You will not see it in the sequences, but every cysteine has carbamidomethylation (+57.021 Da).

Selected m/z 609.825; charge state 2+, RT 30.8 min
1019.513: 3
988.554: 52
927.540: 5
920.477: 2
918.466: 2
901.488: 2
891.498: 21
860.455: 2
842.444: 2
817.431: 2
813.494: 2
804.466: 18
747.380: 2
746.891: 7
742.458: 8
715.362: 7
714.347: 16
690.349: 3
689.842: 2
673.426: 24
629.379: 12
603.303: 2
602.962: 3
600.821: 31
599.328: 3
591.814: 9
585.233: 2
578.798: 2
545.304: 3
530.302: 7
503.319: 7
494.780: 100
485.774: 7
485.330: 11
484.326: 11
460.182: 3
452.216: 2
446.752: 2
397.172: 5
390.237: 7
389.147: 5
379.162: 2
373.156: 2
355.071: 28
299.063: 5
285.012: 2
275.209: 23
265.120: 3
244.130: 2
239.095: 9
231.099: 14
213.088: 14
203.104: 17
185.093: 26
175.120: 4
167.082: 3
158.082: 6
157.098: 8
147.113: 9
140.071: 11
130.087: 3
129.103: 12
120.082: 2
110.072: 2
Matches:
1. ETPSMGLLDKK (very high, 99%)
Molecular formula: C52H91N13O18S
Matched intensity: 66%
Cleavages seen: 9 of 10
Protein match: Eukaryotic translation initiation factor 3 subunit B (EIF3B, P55884)
Species: Homo sapiens
Order not fixed by the main ion series: G6-L7
What each peak is:
mz,ion
129.10,y1-H2O
130.09,y1-NH3
147.11,y1
157.10,int. PS-CO
167.08,int. PS-H2O
185.09,int. PS
203.10,a2
213.09,b2-H2O
231.10,b2
244.13,int. DK
275.21,y2
373.16,int. PSMG
390.24,y3
397.17,b4-H2O
485.77,y9-H2O++
494.78,y9++
503.32,y4
545.30,y10++
585.23,b6-H2O
599.33,int. PSMGLL
600.82,p-H2O++
673.43,y6
804.47,y7
891.50,y8
988.55,y9

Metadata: Derived from Homo sapiens. Spectra were acquired by HCD fragmentation.